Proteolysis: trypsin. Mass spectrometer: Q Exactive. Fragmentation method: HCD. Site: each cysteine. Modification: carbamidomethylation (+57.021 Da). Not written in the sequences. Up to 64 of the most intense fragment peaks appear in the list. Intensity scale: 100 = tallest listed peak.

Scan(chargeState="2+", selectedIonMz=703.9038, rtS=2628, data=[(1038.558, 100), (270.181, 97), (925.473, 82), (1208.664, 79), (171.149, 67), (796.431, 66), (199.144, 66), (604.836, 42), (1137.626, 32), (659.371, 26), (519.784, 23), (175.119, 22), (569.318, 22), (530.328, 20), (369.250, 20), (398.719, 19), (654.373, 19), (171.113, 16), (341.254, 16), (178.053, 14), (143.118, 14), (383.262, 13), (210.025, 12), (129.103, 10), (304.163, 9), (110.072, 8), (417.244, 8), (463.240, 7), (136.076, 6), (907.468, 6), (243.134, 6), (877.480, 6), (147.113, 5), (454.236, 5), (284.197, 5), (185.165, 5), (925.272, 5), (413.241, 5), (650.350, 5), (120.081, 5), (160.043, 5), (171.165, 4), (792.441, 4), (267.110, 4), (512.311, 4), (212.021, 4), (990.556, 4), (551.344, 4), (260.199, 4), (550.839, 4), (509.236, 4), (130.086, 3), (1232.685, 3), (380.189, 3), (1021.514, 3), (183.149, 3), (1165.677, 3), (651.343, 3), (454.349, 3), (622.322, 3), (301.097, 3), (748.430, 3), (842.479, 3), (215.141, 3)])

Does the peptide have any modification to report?
Negative.

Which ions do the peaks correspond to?
175.119 → y1
304.163 → y2
417.244 → y3
530.328 → y4
659.371 → y5
796.431 → y6
398.719 → y6^2
925.473 → y7
463.240 → y7^2
1038.558 → y8
519.784 → y8^2
1137.626 → y9
569.318 → y9^2
1208.664 → y10
604.836 → y10^2
654.373 → y11^2
199.144 → b2
270.181 → b3
369.250 → b4
748.430 → b7
877.480 → b8
990.556 → b9
1232.685 → b11
907.468 → y7-H2O
454.236 → y7-H2O^2
171.149 → a2
341.254 → a4
143.118 → VA-CO internal
171.113 → VA internal
215.141 → LE-CO internal
243.134 → LE internal
267.110 → EH internal
284.197 → AVL internal
383.262 → VAVL internal
413.241 → AVLE internal
509.236 → LEHE internal
110.072 → immonium H

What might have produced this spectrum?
{"VVAVLEHELIER": "99%"}

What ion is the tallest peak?
That peak, m/z 1038.558, is y8: the last 8 residues (LEHELIER), charge 1+.

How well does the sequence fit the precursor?
A theoretical m/z of 703.9037 puts the error at +0.1 ppm.

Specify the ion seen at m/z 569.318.
The signal at m/z 569.318 corresponds to y9^2, namely the last 9 residues (VLEHELIER), charge 2+.